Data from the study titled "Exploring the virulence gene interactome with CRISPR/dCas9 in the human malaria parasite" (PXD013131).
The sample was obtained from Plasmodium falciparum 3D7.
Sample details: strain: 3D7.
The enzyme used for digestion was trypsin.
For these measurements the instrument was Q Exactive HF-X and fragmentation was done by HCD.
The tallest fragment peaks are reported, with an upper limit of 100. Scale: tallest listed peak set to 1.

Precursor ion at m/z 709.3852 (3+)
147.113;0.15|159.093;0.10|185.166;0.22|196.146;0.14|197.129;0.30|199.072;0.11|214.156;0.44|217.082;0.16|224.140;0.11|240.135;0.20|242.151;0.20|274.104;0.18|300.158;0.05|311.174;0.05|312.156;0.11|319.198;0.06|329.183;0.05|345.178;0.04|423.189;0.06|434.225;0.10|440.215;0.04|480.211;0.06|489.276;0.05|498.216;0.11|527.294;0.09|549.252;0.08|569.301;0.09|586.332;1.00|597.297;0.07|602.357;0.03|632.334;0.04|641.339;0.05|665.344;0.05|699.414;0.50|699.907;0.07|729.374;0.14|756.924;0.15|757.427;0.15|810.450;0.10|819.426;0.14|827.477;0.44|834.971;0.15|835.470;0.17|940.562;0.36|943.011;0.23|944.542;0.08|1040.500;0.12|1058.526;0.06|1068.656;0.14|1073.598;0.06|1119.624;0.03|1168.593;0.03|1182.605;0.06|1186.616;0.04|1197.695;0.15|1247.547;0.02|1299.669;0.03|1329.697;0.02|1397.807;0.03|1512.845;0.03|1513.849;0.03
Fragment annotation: 199.072 internal SE-H2O | 214.156 a2 | 217.082 internal SE | 224.140 b2-H2O | 242.151 b2 | 274.104 internal SEG | 311.174 b3-H2O | 312.156 b3-NH3 | 329.183 b3 | 440.215 b4-H2O | 489.276 y4 | 498.216 b5-NH3 | 569.301 y5-NH3 | 586.332 y5 | 597.297 b6-NH3 | 641.339 b12-H2O++ | 699.414 y6 | 756.924 y13++ | 757.427 y13++ 13C | 810.450 y7-NH3 | 827.477 y7 | 834.971 y15++ | 835.470 y15++ 13C | 940.562 y8 | 943.011 y17++ | 1040.500 b10-H2O | 1068.656 y9 | 1168.593 b11-H2O | 1186.616 b11 | 1197.695 y10 | 1299.669 b12 | 1397.807 y12 | 1512.845 y13 | 1513.849 y13 13C
ID: QLSEGVDSIEKLQLPSNLR
Probability correct: 0.99
Mods: none
Formula: C91H156N26O32
Theoretical neutral mass: 2125.1379 Da
Matched intensity: 70%
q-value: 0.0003
Species: Plasmodium falciparum